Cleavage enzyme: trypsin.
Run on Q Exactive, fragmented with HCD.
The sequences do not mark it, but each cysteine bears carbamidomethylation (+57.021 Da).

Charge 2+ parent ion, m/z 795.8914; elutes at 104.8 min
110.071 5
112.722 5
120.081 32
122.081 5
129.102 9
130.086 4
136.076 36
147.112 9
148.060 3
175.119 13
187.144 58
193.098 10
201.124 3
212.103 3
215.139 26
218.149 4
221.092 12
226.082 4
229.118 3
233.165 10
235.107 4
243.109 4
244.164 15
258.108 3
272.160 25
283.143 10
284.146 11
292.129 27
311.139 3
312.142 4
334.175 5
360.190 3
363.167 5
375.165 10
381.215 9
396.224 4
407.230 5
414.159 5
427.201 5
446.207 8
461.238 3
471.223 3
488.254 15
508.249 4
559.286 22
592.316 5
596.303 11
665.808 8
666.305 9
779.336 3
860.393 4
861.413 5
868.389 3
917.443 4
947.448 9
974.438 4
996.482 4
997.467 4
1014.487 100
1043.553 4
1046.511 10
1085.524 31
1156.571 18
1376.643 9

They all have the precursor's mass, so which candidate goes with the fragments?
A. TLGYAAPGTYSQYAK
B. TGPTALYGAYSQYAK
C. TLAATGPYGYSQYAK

TLGYAAPGTYSQYAK, listed as A.

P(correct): 99%
Fragment ions:
1014.487,y9
187.144,a2
136.076,imm Y
1085.524,y10
292.129,internal QY
215.139,b2
272.160,b3
559.286,b6-H2O
1156.571,y11
488.254,b5-H2O
244.164,a3
221.092,internal GY
596.303,y5
193.098,internal GY-CO
147.112,y1
129.102,y1-H2O
381.215,y3
1376.643,y13
363.167,internal QYA
334.175,internal LGY
130.086,y1-NH3
917.443,y8
218.149,y2
235.107,internal YA
996.482,y9-H2O
997.467,y9-NH3
201.124,y2-NH3